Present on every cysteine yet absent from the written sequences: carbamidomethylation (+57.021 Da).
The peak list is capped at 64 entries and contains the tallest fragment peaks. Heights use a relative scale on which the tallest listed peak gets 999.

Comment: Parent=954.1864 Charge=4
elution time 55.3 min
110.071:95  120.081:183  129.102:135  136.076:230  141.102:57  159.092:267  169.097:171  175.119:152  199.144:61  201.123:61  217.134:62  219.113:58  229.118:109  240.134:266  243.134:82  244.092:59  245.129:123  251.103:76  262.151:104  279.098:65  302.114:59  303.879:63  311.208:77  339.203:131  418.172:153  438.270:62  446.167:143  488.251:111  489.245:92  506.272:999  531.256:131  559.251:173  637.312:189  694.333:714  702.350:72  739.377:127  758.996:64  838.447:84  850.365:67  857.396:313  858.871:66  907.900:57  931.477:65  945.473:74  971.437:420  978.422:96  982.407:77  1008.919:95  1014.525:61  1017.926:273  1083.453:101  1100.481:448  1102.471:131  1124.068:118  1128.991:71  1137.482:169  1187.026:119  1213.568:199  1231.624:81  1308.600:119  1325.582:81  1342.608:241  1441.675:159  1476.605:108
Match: GSDWLGDQDAIHYM(ox)TEQAPAAVVELENYGMPFSR
Reliability: very likely, 90%
Could also be: none in contention
Elemental formula: C167H245N43O56S2 | Monoisotopic mass: 3812.7087 Da | Backbone bonds with an ion: 16 of 33 | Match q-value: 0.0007 | From protein: Succinate dehydrogenase [ubiquinone] flavoprotein subunit, mitochondrial (SDHA, P31040) | Location: 129-162 | Taxon: Homo sapiens | Residues whose order the peaks leave open: G1-W4, G6-Q17, P19-A21, P31-F32
Interpreted peaks: y1 175.12, y2 262.15, y4 506.27, y5 637.31, y6 694.33, y7 857.40, y8 971.44, y9 1100.48, y10 1213.57, y11 1342.61, y12 1441.68, b4 446.17, b5 559.25, b17^2 982.41, b18^2 1017.93, b21^2 1137.48, b22^2 1187.03, y4-NH3 489.25, y9-NH3 1083.45, y11-NH3 1325.58, b18-H2O^2 1008.92, a4 418.17, a5 531.26, AP-CO internal 141.10, AP internal 169.10, VV internal 199.14, VE-CO internal 201.12, PF-CO internal 217.13, VE internal 229.12, APA internal 240.13, EL internal 243.13, DQ internal 244.09, PF internal 245.13, DW internal 302.11, PAAV internal 339.20, PAAVV internal 438.27, imm. H 110.07, imm. F 120.08, imm. Y 136.08, imm. W 159.09

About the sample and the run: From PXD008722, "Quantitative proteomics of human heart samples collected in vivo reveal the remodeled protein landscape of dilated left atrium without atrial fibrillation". Source species: Homo sapiens. Conditions of this sample: material: right atrium biopsy; clinical group: mitral valve regurgitation; fraction: 6. Digestion of the proteins employed trypsin. The fragmentation method was HCD, and the measurements were made on Q Exactive.